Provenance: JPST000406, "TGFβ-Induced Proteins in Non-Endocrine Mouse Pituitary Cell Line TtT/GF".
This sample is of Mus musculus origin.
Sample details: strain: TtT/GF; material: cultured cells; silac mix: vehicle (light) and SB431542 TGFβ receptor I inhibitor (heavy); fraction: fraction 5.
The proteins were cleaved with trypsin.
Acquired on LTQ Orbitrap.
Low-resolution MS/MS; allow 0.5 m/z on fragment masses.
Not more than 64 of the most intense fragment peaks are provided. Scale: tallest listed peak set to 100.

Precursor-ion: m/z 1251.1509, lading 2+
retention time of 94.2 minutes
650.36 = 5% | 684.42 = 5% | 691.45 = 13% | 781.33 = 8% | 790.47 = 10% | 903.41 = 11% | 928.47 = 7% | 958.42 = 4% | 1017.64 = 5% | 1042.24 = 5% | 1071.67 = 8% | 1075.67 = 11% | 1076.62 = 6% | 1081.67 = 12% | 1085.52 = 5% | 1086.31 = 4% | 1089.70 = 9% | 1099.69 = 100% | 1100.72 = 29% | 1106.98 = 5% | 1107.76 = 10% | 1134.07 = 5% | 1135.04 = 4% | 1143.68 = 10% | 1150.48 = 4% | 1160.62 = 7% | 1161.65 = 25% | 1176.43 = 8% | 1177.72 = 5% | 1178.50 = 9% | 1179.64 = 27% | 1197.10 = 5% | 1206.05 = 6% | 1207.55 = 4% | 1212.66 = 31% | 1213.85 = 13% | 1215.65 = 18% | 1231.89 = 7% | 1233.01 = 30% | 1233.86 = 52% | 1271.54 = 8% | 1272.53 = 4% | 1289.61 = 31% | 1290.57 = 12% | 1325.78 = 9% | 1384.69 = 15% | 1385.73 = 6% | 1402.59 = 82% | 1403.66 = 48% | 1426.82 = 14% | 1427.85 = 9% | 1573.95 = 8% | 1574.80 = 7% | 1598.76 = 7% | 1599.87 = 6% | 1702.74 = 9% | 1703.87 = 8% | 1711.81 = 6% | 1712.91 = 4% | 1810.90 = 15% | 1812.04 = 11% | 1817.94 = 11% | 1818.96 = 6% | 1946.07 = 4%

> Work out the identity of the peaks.
* 691.45 = y7+
* 790.47 = y8+
* 903.41 = y9+
* 1099.69 = y11+
* 1212.66 = y12+
* 1325.78 = y13+
* 1426.82 = y14+
* 1573.95 = y15+
* 1702.74 = y16+
* 1817.94 = y17+
* 1946.07 = y18+
* 1042.24 = y19++
* 1085.52 = y20++
* 1215.65 = y22++
* 684.42 = b6+
* 928.47 = b8+
* 1075.67 = b9+
* 1176.43 = b10+
* 1289.61 = b11+
* 1402.59 = b12+
* 1598.76 = b14+
* 1711.81 = b15+
* 1810.90 = b16+
* 1081.67 = y11-H2O+
* 781.33 = b7-H2O+
* 1271.54 = b11-H2O+
* 1384.69 = b12-H2O+
* 1076.62 = b9+ M+1
* 1100.72 = y11+ M+1
* 1213.85 = y12+ M+1
* 1290.57 = b11+ M+1
* 1403.66 = b12+ M+1
* 1427.85 = y14+ M+1
* 1574.80 = y15+ M+1
* 1599.87 = b14+ M+1
* 1703.87 = y16+ M+1
* 1712.91 = b15+ M+1
* 1812.04 = b16+ M+1
* 1818.96 = y17+ M+1

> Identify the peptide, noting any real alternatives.
AMESHKDEFTIIPVLVGALSESK
Confidence in the match: 99%